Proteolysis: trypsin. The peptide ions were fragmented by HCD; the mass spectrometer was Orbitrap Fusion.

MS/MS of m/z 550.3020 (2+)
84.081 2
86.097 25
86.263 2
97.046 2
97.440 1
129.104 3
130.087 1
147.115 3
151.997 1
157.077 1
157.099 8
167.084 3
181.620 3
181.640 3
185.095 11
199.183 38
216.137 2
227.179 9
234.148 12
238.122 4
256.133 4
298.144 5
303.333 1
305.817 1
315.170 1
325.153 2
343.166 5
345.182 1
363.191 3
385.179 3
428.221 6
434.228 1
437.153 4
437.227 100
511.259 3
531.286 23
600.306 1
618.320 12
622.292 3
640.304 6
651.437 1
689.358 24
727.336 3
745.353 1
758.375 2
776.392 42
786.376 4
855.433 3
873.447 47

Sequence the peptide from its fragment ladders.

For precursor m/z 550.3020 and charge 2+: neutral mass 1098.589 Da.

Here is the y series, read from the C-terminus and starting from water plus a proton (19.018):
y1 147.115: +128.097 = K
y2 234.148: +87.033 = S
y3 363.191: +129.043 = E
y4 434.228: +71.037 = A
y5 531.286: +97.058 = P
y6 618.320: +87.034 = S
y7 689.358: +71.038 = A
y8 776.392: +87.034 = S
y9 873.447: +97.055 = P
Between the last y ion and the whole peptide (MH+): 226.15 = possibly L/I + L/I

From these steps alone: {226.15}PSASPAESK.

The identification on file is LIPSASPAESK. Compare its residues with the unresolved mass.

226.15: LI, 226.168 by calculation
The peptide's calculated mass is 1098.592 Da.

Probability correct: 99%
Peak assignments: y1 at 147.115; y2 at 234.148; y3 at 363.191; y4 at 434.228; y5 at 531.286; y6 at 618.320; y7 at 689.358; y7++ at 345.182; y8 at 776.392; y9 at 873.447; y9++ at 437.227; b2 at 227.179; y1-H2O at 129.104; y1-NH3 at 130.087; y2-H2O at 216.137; y6-H2O at 600.306; y8-H2O at 758.375; y9-H2O at 855.433; y9-H2O++ at 428.221; a2 at 199.183; int. PS-CO at 157.099; int. PS-H2O at 167.084; int. PS at 185.095; int. PSA-H2O at 238.122; int. PSA at 256.133; int. PAE at 298.144; int. PSAS at 343.166; int. SPAE at 385.179; int. PSASPA at 511.259; immonium K-NH3 at 84.081; immonium L/I at 86.097